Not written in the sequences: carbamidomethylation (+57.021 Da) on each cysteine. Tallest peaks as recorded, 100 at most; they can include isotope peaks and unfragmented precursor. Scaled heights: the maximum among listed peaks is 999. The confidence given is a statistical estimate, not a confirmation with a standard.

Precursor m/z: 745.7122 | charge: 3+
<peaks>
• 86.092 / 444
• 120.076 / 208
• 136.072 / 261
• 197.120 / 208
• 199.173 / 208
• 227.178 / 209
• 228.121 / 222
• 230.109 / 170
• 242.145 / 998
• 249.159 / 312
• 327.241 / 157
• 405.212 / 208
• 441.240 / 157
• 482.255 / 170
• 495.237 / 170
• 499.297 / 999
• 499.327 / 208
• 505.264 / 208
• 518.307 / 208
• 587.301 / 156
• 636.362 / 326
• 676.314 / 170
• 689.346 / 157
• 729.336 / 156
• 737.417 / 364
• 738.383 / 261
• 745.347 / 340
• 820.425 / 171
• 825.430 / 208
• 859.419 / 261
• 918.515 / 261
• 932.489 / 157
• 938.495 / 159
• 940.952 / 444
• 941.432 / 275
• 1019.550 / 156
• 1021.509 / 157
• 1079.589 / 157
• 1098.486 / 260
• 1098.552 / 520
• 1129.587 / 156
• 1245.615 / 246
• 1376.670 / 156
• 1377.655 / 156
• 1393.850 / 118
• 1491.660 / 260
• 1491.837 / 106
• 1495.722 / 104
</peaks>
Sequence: GALIYLLDMFCNSTHPQVR
Estimated confidence: 0.90
Runners-up: none
Modified residues: only the fixed ones; Calculated mass: 2234.0976 Da; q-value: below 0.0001; Protein: DnaJ homolog subfamily C member 13 (DNAJC13, O75165); Location: 1854-1872; Species: Homo sapiens; Stretches of unproven order: G1-I4, D8-M9, F10-C11, N12-S13, P16-R19
Ion assignments: {"499.30": "y4", "940.95": "y15 2+", "737.42": "y6", "636.36": "y5", "859.42": "y14 2+", "1491.66": "y12", "1245.62": "y10", "518.31": "b5", "938.50": "y8"}

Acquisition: Taxon: Homo sapiens. Cleavage enzyme: trypsin. Instrument of acquisition: TripleTOF 5600.